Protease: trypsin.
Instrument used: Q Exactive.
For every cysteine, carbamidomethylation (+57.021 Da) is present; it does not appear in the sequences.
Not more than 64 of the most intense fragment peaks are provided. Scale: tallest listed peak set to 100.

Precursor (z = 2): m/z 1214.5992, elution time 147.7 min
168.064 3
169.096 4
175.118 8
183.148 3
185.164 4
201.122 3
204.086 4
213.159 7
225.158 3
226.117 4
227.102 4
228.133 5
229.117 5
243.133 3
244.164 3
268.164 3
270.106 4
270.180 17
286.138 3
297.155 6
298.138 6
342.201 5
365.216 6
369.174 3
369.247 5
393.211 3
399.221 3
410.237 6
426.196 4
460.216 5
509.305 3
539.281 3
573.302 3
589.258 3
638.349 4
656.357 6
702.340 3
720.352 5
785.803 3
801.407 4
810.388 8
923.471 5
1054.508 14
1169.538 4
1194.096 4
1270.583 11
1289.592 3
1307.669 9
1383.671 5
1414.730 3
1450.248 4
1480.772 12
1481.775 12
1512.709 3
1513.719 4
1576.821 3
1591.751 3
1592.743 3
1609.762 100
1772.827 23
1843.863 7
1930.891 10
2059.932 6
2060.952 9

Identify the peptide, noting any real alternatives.
  GVLVESAYPEITDMICTNIFR 99%

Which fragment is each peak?
175.118 (y1), 810.388 (y6), 923.471 (y7), 1054.508 (y8), 1169.538 (y9), 1270.583 (y10), 1383.671 (y11), 1512.709 (y12), 1609.762 (y13), 1772.827 (y14), 1843.863 (y15), 1930.891 (y16), 2059.932 (y17), 270.180 (b3), 369.247 (b4), 656.357 (b7), 1591.751 (y13-H2O), 1592.743 (y13-NH3), 638.349 (b7-H2O), 801.407 (b8-H2O), 185.164 (internal VL-CO), 201.122 (internal VE-CO), 213.159 (internal VL), 227.102 (internal PE), 228.133 (internal NI), 229.117 (internal VE), 243.133 (internal EI), 342.201 (internal LVE), 1513.719 (y12 13C), 2060.952 (y17 13C)

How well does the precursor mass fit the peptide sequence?
Using the theoretical m/z of 1214.5980, one obtains an error of +1.0 ppm.

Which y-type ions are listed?
y1, y6, y7, y8, y9, y10, y11, y12, y13, y14, y15, y16 and y17.

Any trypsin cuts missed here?
No missed sites.

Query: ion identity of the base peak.
The peak at m/z 1609.762 belongs to y13, i.e. the last 13 residues (PEITDMICTNIFR), charge 1+.